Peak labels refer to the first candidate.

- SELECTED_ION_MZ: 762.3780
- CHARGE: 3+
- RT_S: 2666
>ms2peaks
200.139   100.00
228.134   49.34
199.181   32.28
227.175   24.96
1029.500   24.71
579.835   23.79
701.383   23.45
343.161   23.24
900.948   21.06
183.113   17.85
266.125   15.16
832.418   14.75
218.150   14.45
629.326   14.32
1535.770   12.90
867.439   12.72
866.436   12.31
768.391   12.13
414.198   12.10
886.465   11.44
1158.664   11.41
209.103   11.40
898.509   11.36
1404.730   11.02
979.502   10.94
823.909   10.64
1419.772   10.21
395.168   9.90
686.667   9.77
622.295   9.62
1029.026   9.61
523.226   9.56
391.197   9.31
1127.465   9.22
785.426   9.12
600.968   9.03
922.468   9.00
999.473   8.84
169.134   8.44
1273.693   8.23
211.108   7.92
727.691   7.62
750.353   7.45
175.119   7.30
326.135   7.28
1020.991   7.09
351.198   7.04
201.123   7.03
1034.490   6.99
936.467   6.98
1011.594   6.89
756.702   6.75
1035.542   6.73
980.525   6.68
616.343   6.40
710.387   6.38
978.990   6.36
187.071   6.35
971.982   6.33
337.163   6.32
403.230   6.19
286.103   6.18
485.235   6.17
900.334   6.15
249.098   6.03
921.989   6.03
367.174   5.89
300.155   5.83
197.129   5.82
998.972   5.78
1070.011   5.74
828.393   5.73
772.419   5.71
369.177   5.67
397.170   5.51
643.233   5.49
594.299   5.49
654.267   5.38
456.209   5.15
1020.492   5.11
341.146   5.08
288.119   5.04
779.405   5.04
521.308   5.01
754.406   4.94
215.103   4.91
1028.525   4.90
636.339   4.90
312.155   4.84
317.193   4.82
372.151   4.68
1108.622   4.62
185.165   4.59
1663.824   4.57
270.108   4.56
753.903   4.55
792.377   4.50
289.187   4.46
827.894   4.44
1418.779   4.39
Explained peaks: 218.150 = y2 +AK, 289.187 = y3 +A, 403.230 = y4 +N, 629.326 = y6 +PE, 785.426 = y7 +R, 898.509 = y8 +L, 1011.594 = y9 +L, 1158.664 = y10 +F, 579.835 = y10^2, 1273.693 = y11 +D, 1404.730 = y12 +M, 1535.770 = y13 +M, 768.391 = y13^2, 1663.824 = y14 +Q, 832.418 = y14^2, 900.948 = y15^2 +H, 936.467 = y16^2 +A, 971.982 = y17^2 +A, 1029.500 = y18^2 +D, 686.667 = y18^3, 228.134 = b2 +NI, 343.161 = b3 +D, 414.198 = b4 +A, 485.235 = b5 +A, 622.295 = b6 +H, 750.353 = b7 +Q, 1127.465 = b10 +MMD, 998.972 = b17^2, 1034.490 = b18^2 +A, 1070.011 = b19^2 +A, 201.123 = y2-NH3, 823.909 = y14-NH3^2, 1020.492 = y18-H2O^2, 1020.991 = y18-NH3^2, 211.108 = b2-NH3, 326.135 = b3-NH3, 397.170 = b4-NH3, 200.139 = a2, 594.299 = a6, 756.702 = precursor-NH3^3, 187.071 = internal DA, 209.103 = internal AH, 266.125 = internal HQ, 300.155 = internal IDA, 337.163 = internal AHQ, 341.146 = internal PEN, 395.168 = internal DAAH, 999.473 = b17^2 isotope
Interpretation: NIDAAHQMMDFLLRPENAAK
Reliability: 99%
Runners-up: none
Mods: none | Molecular formula: C98H157N29O30S2 | Bond coverage: 17 of 19 | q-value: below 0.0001 | Residues whose order the peaks leave open: N1-I2, P15-E16
Probable co-eluting peptide: LLVDATYSPVDKISYAVEAAR/3 at m/z 761.07, with 175.119 = y1, 227.175 = b2, 317.193 = y3, 616.343 = y6, 779.405 = y7, 866.436 = y8

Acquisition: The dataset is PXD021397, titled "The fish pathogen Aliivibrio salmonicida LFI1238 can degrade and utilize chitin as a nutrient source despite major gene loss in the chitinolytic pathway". The sample originates from Aliivibrio salmonicida LFI1238. The sample: strain: LFI1238; medium: minimal medium with 1% beta-chitin as sole carbon source; time: mid-exponential phase. Protease: trypsin. Acquisition: HCD on Q Exactive.